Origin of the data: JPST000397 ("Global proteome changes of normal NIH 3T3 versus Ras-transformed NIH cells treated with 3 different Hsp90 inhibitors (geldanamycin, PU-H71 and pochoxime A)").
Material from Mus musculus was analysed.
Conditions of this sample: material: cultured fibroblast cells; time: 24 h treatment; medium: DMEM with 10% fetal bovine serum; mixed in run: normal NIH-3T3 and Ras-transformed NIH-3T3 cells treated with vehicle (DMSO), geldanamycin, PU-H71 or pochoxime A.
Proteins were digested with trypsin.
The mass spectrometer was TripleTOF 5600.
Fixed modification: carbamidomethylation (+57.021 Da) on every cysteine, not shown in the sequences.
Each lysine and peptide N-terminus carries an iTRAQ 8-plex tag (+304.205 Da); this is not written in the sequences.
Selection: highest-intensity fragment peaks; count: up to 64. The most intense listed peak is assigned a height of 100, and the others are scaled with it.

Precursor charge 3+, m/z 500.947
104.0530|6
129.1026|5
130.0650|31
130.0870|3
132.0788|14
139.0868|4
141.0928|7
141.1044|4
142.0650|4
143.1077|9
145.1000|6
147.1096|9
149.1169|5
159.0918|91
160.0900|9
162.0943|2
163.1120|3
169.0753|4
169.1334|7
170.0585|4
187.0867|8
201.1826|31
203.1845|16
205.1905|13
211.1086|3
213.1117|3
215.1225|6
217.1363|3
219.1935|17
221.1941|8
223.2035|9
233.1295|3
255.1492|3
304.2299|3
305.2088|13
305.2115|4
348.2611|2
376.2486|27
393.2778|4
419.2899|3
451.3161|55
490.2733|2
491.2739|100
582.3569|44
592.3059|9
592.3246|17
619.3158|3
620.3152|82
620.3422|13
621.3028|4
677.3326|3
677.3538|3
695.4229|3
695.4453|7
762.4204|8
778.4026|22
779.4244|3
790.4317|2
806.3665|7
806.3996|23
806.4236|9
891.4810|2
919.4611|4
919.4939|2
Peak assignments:
451.3161	y1+
582.3569	y2+
695.4453	y3+
376.2486	b1+
491.2739	b2+
620.3152	b3+
806.3996	b4+
919.4939	b5+
348.2611	a1+
592.3246	a3+
778.4026	a4+
891.4810	a5+
104.0530	Imm-M
159.0918	Imm-W
305.2115	intact tag
Possible sequences: {"ADEWLMK": "99%"}
Molecular formula: C54[13C]14H109N15[15N]2O18S
Measured neutral mass: 1499.819 Da